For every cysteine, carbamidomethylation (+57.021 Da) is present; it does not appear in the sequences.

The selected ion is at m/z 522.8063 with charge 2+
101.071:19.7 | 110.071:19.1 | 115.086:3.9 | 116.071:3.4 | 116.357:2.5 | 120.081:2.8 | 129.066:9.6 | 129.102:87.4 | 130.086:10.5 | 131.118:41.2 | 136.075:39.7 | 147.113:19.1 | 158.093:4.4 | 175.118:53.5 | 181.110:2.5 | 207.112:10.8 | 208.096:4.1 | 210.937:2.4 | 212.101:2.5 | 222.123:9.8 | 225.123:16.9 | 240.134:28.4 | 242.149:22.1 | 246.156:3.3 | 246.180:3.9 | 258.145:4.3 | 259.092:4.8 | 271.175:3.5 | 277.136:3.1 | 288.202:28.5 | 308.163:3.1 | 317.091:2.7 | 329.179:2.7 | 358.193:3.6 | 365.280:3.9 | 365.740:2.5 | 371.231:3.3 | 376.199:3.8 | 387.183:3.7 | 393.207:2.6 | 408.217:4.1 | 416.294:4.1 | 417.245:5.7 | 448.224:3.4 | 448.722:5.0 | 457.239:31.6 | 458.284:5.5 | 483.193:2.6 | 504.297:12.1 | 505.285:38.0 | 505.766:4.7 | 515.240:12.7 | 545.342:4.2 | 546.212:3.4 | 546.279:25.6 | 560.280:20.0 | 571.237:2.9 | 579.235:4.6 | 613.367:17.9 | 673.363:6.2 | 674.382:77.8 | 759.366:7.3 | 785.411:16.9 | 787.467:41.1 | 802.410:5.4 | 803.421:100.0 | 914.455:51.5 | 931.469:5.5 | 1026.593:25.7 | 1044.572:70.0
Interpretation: KEELERLK
Match probability: 40%
Other contenders: KELENK(carb)LK 35%; other 25%
Measured neutral mass: 1043.598 Da
Fragment ions (best match): 147.113: y1, 416.294: y3, 545.342: y4, 787.467: y6, 258.145: b2, 387.183: b3, 785.411: b6, 393.207: b6++, 129.102: y1-H2O, 130.086: y1-NH3, 240.134: b2-H2O

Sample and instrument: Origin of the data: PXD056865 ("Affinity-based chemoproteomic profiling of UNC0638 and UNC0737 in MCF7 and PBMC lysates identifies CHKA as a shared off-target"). organism=Homo sapiens. Sample conditions: strain: peripheral blood mononuclear cells; material: whole cell lysate; extract: affinity pull-down on immobilised UNC0965 (biotinylated UNC0638). Digestion was done with trypsin. Spectra were acquired on Q Exactive. Charge deconvolution was applied to those fragments whose charge was readable.